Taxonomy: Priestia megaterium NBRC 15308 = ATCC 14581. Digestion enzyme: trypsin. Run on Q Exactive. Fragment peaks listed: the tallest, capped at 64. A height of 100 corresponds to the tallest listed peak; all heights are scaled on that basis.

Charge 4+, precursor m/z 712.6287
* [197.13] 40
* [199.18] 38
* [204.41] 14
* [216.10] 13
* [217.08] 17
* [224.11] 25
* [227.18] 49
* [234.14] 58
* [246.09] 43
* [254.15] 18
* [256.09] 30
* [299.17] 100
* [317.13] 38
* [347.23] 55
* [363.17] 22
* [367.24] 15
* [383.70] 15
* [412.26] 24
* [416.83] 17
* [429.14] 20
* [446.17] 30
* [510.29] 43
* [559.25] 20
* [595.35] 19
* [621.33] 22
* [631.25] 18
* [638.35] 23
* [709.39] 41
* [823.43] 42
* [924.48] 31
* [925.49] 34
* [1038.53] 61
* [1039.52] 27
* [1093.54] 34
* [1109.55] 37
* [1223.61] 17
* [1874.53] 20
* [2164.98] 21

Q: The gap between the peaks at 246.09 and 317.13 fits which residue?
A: That is a gap of 71.04, so it matches alanine (A) (residue mass 71.04).

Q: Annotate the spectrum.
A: y2 +SK at 234.14, y3 +L at 347.23, y4 +Y at 510.29, y5 +Q at 638.35, y6 +A at 709.39, y7 +N at 823.43, y8 +T at 924.48, y9 +N at 1038.53, y10 +A at 1109.55, b2 +MN at 246.09, b3 +A at 317.13, b4 +E at 446.17, b5 +I at 559.25, y5-NH3 at 621.33, b4-NH3 at 429.14, internal-II-CO at 199.18, internal-SE at 217.08, internal-II at 227.18, internal-LGQ at 299.17, internal-LLGQ at 412.26, y8 isotope at 925.49

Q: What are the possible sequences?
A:
- MNAEIIGVGSELLLGQIANTNAQYLSK: firm

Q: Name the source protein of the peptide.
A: Putative competence-damage inducible protein (cinA, A0A0B6ARR7), residues 1 to 27.

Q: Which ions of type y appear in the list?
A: y2, y3, y4, y5, y6, y7, y8, y9 and y10.